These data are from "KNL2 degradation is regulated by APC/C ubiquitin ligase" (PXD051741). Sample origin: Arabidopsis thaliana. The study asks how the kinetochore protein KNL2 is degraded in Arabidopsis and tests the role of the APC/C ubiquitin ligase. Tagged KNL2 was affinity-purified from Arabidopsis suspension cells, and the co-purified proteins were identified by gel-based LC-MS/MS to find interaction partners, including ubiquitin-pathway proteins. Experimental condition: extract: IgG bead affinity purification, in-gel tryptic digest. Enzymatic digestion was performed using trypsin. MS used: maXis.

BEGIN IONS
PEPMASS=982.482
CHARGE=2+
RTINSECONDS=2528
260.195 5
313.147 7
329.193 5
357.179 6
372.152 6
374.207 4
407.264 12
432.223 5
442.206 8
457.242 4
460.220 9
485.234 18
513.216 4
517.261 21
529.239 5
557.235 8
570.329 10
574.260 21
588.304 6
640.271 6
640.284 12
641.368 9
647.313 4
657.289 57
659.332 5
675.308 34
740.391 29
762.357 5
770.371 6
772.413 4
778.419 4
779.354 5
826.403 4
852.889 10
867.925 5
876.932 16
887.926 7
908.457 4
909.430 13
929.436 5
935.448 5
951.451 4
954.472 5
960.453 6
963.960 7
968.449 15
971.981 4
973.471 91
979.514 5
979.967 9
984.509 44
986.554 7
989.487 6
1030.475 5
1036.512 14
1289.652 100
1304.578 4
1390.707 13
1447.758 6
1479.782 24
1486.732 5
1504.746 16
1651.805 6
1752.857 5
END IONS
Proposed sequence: PNTFNTPGVEEHAYFLK (almost certain, 99%)
Explained intensity: 61%
Cleavages seen: 12 of 16
Precursor neutral mass: 1962.949 Da
Stretches of unproven order: P1-N2, P7-V9
Marked peaks:
  1289.652 y11
  973.471 precursor-H2O++
  657.289 b6-H2O
  675.308 b6
  574.260 b5
  876.932 y15++
  1504.746 y13
  1036.512 y8
  909.430 b16++
  1390.707 y12
  407.264 y3
  852.889 b15++
  570.329 y4
  641.368 y5
  460.220 b4
  557.235 b5-NH3
  442.206 b4-H2O
  313.147 b3
  1651.805 y14
  432.223 a4
  779.354 b14++
  1752.857 y15
  260.195 y2
  1486.732 y13-H2O
  867.925 y15-H2O++
  647.313 a6
  826.403 y14++
  778.419 y6